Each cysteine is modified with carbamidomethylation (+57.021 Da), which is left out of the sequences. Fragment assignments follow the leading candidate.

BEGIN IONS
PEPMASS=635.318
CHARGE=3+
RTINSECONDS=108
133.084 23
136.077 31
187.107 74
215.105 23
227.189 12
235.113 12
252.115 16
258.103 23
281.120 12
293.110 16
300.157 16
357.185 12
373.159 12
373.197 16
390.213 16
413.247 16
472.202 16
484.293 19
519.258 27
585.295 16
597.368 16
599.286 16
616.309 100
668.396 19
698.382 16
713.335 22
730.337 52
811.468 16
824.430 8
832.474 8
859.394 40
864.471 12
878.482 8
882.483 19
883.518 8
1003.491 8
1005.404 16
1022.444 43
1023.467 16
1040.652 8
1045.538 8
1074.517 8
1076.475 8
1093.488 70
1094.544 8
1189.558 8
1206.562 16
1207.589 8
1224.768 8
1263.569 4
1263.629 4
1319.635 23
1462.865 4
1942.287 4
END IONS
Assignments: 136.077 -> imm. Y, 187.107 -> a2, 215.105 -> b2, 300.157 -> int(DAL), 390.213 -> y4, 472.202 -> b5, 519.258 -> y5, 585.295 -> b6, 599.286 -> y6-NH3, 616.309 -> y6, 698.382 -> b7, 713.335 -> y7-NH3, 730.337 -> y7, 811.468 -> b8, 859.394 -> y8, 864.471 -> b9-H2O, 882.483 -> b9, 1022.444 -> y9, 1045.538 -> b10, 1076.475 -> y10-NH3, 1093.488 -> y10, 1189.558 -> y11-NH3, 1206.562 -> y11, 1319.635 -> y12
Possible peptides:
#1 DVADALLLAYENPEASGR (0.99)
PTMs: none
Formula: C82H130N22O30
Bonds covered: 11 of 17
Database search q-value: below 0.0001
Precursor neutral mass: 1902.932 Da
Residues the ladder does not order: D1-V2, A3-A5, A15-R18

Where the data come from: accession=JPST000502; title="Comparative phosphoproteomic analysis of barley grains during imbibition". The sample: organism: Hordeum vulgare; strain: Golden Promise; material: embryo; extract: phosphopeptide enrichment (HAMMOC, titania). The enzyme used for digestion was trypsin. For these measurements the instrument was TripleTOF 5600.